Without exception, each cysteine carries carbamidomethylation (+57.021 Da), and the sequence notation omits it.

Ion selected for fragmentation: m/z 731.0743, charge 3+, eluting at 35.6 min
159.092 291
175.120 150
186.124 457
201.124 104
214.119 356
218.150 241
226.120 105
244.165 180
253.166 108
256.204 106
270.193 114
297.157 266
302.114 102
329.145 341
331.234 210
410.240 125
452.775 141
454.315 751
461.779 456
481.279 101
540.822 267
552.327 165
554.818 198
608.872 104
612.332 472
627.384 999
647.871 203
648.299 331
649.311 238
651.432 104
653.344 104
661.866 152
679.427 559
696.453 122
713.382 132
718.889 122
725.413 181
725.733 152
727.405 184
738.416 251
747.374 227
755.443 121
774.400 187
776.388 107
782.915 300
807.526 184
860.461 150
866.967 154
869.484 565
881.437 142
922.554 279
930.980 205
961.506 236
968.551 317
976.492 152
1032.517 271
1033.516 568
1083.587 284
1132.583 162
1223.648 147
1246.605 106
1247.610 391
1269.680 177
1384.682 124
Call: IRLAPQKDWE[+14.0157]ANQPAQLAK (prob. 90%)
PTMs: methylation on E10
Elemental formula: C98H159N29O28
Monoisotopic mass: 2190.1909 Da
Protein match: Catalase-peroxidase (katG, A0AA40UYB2)
Neutral mass: 2190.201 Da
Stretches of unproven order: I1-R2, L3-A4, P5-Q6, E10-A11, P14-A15, A18-K19
Assigned peaks:
159.092	imm W
201.124	y2-NH3
218.150	y2
226.120	int PQ
253.166	b2-NH3
270.193	b2
297.157	int APQ
302.114	int DW
329.145	int E[+14.0157]AN
331.234	y3
410.240	int LAPQ
452.775	b8-H2O++
454.315	b4
461.779	b8++
481.279	int PAQLA
554.818	b9++
627.384	y6
651.432	a6
653.344	b11-NH3++
661.866	b11++
679.427	b6
718.889	b12++
738.416	y7-NH3
755.443	y7
774.400	b13-NH3++
782.915	b13++
807.526	b7
860.461	y15-H2O++
866.967	b15++
869.484	y8
922.554	b8
930.980	b16++
961.506	y17++
1083.587	y10
1269.680	y11
1384.682	y12

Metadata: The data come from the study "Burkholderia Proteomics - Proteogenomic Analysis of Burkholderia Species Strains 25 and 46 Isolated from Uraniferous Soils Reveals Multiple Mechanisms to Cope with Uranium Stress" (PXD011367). Derived from Burkholderia sp. H5.7(2011). For digestion, trypsin was used. Instrument of acquisition: Q Exactive.